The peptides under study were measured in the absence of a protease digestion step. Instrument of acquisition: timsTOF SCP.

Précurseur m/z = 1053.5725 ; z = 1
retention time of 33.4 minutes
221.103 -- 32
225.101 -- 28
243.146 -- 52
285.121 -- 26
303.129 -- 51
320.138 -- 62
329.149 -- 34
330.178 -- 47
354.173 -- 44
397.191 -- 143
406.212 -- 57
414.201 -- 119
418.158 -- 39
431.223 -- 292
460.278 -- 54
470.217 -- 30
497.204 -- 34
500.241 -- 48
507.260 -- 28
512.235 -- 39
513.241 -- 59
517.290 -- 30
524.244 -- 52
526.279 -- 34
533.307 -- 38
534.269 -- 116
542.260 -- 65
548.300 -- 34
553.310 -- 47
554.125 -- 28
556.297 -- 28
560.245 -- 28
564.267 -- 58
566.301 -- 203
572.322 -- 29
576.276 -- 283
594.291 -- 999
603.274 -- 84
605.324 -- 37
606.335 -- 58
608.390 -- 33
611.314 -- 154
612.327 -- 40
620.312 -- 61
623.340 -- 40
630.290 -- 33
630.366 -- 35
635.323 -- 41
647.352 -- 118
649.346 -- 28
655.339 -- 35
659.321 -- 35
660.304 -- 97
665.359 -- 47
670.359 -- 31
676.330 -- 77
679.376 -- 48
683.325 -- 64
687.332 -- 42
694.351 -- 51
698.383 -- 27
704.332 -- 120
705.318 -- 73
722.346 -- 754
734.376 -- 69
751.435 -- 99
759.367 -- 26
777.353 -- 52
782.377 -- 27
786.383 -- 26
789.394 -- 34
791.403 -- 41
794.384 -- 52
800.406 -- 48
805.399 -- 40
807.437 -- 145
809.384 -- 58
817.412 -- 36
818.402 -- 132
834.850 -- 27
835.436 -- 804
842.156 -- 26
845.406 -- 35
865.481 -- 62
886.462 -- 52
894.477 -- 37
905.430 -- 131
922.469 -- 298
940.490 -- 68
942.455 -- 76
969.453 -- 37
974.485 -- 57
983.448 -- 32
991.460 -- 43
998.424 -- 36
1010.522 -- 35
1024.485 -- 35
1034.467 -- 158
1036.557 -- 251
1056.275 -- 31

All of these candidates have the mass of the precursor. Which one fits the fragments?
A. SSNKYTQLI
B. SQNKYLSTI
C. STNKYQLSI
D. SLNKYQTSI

Option C: STNKYQLSI. The number of matched b and y ions is 2 for A, 2 for B, 10 for C and 5 for D.

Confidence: 0.99
Assigned peaks: y4 (460.278); y5 (623.340); y6 (751.435); y7 (865.481); b3 (303.129); b4 (431.223); b5 (594.291); b6 (722.346); b7 (835.436); b8 (922.469); y5-18 (605.324); b4-17 (414.201); b5-18 (576.276); b6-18 (704.332); b6-17 (705.318); b7-18 (817.412); b7-17 (818.402); b8-17 (905.430); a5 (566.301); a6 (694.351); a7 (807.437); a8 (894.477); int(NK) (243.146); int(NKY) (406.212); int(TNKY) (507.260); int(KYQL) (533.307); int(NKYQ) (534.269)